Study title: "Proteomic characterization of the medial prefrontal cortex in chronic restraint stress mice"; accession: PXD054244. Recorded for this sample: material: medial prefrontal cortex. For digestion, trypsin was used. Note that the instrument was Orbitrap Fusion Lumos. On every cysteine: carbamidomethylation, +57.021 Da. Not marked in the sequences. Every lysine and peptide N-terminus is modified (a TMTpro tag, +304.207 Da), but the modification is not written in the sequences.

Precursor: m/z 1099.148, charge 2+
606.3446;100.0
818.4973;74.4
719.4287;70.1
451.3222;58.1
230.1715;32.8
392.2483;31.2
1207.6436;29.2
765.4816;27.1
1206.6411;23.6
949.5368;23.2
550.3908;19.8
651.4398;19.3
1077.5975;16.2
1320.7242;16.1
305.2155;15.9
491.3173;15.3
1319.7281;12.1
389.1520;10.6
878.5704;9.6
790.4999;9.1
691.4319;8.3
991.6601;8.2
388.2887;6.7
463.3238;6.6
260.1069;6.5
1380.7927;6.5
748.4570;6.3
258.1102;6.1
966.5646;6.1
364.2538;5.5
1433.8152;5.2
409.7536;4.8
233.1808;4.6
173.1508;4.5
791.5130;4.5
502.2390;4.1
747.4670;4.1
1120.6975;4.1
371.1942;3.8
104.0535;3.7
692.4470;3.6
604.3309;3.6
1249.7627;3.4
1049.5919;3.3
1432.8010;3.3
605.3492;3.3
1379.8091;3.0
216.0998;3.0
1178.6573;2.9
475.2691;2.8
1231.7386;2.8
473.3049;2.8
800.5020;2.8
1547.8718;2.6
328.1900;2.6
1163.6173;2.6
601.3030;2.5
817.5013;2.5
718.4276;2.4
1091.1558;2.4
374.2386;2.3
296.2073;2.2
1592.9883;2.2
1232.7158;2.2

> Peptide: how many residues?
14 residues.

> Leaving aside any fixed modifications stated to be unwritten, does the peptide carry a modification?
No, nothing to report.

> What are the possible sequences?
- SVDLVMQELINTVK | 99%

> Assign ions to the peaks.
imm M = 104.0535; internal-NT = 216.0998; internal-QE = 258.1102; internal-MQ = 260.1069; whole tag = 305.2155; internal-VDL = 328.1900; a1 = 364.2538; internal-QEL = 371.1942; internal-MQE = 389.1520; b1 = 392.2483; y1 = 451.3222; a2 = 463.3238; b2-H2O = 473.3049; b2 = 491.3173; internal-MQEL = 502.2390; y2 = 550.3908; b3 = 606.3446; y3 = 651.4398; a4 = 691.4319; b4 = 719.4287; y4-H2O = 747.4670; y4-NH3 = 748.4570; y4 = 765.4816; a5 = 790.4999; b5 = 818.4973; y5 = 878.5704; b6 = 949.5368; y6 = 991.6601; b7 = 1077.5975; y7 = 1120.6975; b8 = 1206.6411; b8 iso1 = 1207.6436; y8-NH3 = 1231.7386; b9 = 1319.7281; b9 iso1 = 1320.7242; b10 = 1432.8010; b10 iso1 = 1433.8152

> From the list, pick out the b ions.
b1, b2, b3, b4, b5, b6, b7, b8, b9 and b10.

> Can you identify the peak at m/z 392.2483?
m/z 392.2483 corresponds to b1, i.e. the first residue (S), charge 1+.